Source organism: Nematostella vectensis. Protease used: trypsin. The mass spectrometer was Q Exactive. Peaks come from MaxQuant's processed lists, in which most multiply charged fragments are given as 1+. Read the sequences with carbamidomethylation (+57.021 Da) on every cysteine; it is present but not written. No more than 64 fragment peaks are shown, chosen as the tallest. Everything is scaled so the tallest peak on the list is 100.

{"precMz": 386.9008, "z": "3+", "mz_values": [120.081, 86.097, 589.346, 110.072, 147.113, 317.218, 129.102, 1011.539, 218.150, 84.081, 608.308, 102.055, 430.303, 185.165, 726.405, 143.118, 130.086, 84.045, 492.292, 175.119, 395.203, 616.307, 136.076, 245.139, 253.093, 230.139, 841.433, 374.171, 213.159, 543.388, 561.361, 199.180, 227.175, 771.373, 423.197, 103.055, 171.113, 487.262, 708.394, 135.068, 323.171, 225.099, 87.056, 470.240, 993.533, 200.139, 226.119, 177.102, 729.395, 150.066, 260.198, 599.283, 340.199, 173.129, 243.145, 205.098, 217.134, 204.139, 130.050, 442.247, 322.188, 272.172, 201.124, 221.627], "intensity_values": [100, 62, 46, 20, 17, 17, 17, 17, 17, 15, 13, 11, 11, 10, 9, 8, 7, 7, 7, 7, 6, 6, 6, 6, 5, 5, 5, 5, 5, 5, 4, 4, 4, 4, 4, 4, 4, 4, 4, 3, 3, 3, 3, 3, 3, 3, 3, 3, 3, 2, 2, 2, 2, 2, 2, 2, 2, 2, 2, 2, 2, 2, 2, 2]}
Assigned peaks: 147.113 y1 +K, 218.150 y2 +A, 317.218 y3 +V, 430.303 y4 +I, 543.388 y5 +L, 243.145 b2 +KN, 340.199 b3 +P, 487.262 b4 +F, 616.307 b5 +E, 729.395 b6 +L, 129.102 y1-H2O, 130.086 y1-NH3, 200.139 y2-H2O, 201.124 y2-NH3, 226.119 b2-NH3, 322.188 b3-H2O, 323.171 b3-NH3, 470.240 b4-NH3, 599.283 b5-NH3, 143.118 int. VA-CO, 171.113 int. VA, 185.165 int. IV-CO, 199.180 int. LI-CO, 213.159 int. IV, 227.175 int. LI, 374.171 int. PFE, 84.045 E-H2O immonium, 84.081 K-NH3 immonium, 86.097 L/I immonium, 87.056 N immonium, 102.055 E immonium, 120.081 F immonium
Rank 1: KNPFELIVAK (confidence 0.99)
Calculated monoisotopic mass: 1157.6808 Da; Intensity explained: 64%; From protein: P-type domain-containing protein (NEMVEDRAFT_v1g165897, A7S392); Location: 762-771; Precursor neutral mass: 1157.681 Da; Order taken from the database: K1-N2